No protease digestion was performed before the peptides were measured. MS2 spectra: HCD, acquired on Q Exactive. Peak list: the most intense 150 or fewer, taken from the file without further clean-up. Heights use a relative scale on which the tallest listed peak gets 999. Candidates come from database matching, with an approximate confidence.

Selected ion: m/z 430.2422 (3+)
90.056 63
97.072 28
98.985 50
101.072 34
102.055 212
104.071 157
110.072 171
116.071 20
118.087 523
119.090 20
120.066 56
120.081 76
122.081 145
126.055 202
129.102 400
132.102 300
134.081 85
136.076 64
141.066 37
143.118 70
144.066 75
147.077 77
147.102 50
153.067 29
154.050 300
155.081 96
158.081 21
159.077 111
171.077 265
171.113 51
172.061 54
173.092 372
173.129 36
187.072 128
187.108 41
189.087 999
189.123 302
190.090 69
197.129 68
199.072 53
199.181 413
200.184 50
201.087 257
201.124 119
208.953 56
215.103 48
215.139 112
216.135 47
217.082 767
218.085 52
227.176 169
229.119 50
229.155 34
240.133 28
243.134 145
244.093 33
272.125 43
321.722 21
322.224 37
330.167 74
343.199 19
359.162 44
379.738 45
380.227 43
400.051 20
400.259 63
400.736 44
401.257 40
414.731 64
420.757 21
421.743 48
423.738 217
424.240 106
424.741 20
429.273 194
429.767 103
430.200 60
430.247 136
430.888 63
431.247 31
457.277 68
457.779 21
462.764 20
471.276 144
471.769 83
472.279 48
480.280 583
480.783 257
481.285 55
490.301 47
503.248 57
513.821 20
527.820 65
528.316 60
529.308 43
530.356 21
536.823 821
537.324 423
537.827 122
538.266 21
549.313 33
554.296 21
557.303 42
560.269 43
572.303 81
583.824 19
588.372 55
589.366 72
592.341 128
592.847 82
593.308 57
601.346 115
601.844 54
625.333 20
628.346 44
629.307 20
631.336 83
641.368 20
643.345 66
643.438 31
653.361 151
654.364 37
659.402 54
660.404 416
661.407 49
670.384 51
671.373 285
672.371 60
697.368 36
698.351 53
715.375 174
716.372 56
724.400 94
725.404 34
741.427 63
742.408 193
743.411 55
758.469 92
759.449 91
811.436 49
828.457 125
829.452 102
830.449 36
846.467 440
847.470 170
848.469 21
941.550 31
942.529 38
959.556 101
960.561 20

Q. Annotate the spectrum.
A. y1+ +L 132.102 | y4+ +QNE 503.248 | y5+ +K 631.336 | y6++ +K 380.227 | y7+ +S 846.467 | y7++ 423.738 | y8+ +L 959.556 | y8++ 480.280 | y9++ +I 536.823 | y10++ +E 601.346 | b2+ +SE 217.082 | b3+ +I 330.167 | y2-H2O+ 243.134 | y6-H2O+ 741.427 | y6-NH3+ 742.408 | y7-H2O+ 828.457 | y7-H2O++ 414.731 | y8-H2O+ 941.550 | y8-NH3+ 942.529 | y8-H2O++ 471.276 | y8-NH3++ 471.769 | y9-H2O++ 527.820 | y10-H2O++ 592.341 | b2-H2O+ 199.072 | a2+ 189.087 | internal LS-CO 173.129 | internal IL-CO 199.181 | internal LS 201.124 | internal SK 216.135 | internal IL 227.176 | internal NE 244.093 | imm Q 101.072 | imm E 102.055 | a2+ 13C 190.090 | internal IL-CO 13C 200.184 | b2+ 13C 218.085 | y7++ 13C 424.240 | y7++ 13C2 424.741 | y8++ 13C 480.783 | y8++ 13C2 481.285 | y9++ 13C 537.324 | y9++ 13C2 537.827 | y10-H2O++ 13C 592.847 | y10++ 13C 601.844 | y6-NH3+ 13C 743.411 | y7+ 13C 847.470 | y7+ 13C2 848.469 | y8+ 13C 960.561

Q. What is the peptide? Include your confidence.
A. SEILSKKQNEL, 99%
Further peaks fit a co-eluting peptide: AEAVRTTL, 2+, precursor 430.75. Ions: b2+ 201.087 | b3+ 272.125 | y4+ 490.301 | y5+ 589.366 | b6+ 628.346 | y6+ 660.404